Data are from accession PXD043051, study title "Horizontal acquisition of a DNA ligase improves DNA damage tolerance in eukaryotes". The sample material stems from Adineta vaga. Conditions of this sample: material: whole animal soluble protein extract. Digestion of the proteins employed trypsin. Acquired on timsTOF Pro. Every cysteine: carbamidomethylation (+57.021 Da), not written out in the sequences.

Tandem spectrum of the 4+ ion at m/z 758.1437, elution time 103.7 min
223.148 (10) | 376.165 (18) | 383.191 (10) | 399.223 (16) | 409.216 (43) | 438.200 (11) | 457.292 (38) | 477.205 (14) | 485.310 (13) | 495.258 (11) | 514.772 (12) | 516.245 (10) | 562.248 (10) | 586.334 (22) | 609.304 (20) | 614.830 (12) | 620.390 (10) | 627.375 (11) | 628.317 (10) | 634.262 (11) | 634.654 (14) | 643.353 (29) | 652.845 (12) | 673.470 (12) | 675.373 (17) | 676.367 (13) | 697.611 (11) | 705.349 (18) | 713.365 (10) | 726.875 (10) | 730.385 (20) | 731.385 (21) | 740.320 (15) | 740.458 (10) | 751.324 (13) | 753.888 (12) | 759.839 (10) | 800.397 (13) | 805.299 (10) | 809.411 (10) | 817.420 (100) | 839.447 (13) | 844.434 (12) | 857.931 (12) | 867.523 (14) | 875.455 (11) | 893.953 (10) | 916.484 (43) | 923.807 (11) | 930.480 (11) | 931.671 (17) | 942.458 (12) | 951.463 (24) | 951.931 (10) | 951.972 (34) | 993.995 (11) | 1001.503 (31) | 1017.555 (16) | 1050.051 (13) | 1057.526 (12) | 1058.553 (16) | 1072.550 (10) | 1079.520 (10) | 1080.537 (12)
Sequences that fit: {"EIEKQEFALHEVYAVDVLVSSGEGKPR": "probable"}
Modifications: none
Elemental formula: C135H213N35O44
Theoretical neutral mass: 3028.5506 Da
Matched intensity: 43%
Cleavages seen: 10 of 26
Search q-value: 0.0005
Precursor neutral mass: 3028.546 Da
Peak labels: {"y4+": 457.292, "y5+ +E": 586.334, "y6+ +G": 643.353, "y7+ +S": 730.385, "y8+ +S": 817.420, "y8++": 409.216, "y9+ +V": 916.484, "y25++++": 697.611, "b14++": 844.434, "b15++ +V": 893.953, "b16++ +D": 951.463, "b16+++": 634.654, "b18++ +VL": 1057.526, "y7-NH3+": 713.365, "y8-NH3+": 800.397, "b16-H2O++": 942.458, "prec-NH3++++": 753.888, "b16++ 13C": 951.972}